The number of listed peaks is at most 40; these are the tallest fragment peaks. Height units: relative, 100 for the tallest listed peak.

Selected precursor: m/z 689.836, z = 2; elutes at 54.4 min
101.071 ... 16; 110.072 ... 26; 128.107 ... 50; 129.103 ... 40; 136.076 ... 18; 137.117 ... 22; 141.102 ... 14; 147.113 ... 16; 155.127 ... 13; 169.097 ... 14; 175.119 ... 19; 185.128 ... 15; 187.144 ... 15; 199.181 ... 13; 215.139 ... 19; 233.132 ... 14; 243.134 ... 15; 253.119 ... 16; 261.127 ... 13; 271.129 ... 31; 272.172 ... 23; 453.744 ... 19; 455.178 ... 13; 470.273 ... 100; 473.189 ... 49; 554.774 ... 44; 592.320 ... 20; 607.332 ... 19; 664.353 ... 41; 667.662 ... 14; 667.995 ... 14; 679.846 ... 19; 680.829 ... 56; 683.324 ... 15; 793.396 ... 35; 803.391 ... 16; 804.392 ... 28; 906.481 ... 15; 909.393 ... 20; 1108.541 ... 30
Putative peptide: [+42.0106]-IDSDLEGHPTPR, fairly high
Formula: C58H91N17O22; Calculated monoisotopic mass: 1377.6525 Da; Explained intensity: 63%; Cleavages seen: 8 of 11; Protein match: transketolase (Tkt, Q9VHN7); Location: 102-113; Taxon: Drosophila melanogaster; Residues whose order the peaks leave open: I1-D2, S3-D4, P9-T10
Matched peaks:
mz,ion
110.07,immonium H
128.11,a1
175.12,y1
243.13,a2
253.12,b2-H2O
271.13,b2
272.17,y2
453.74,y8++
455.18,b4-H2O
470.27,y4
473.19,b4
554.77,y10++
607.33,y5
664.35,y6
680.83,p-H2O++
793.40,y7
906.48,y8
909.39,b8
1108.54,y10

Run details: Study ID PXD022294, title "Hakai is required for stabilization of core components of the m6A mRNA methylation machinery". Sample source (organism): Drosophila melanogaster. Sample details: strain: S2R+; material: cells; silac mix: Hakai knockdown (heavy) vs lacZ control knockdown (light), forward. Proteolysis was carried out with trypsin. Fragmentation: HCD; instrument: Q Exactive Plus.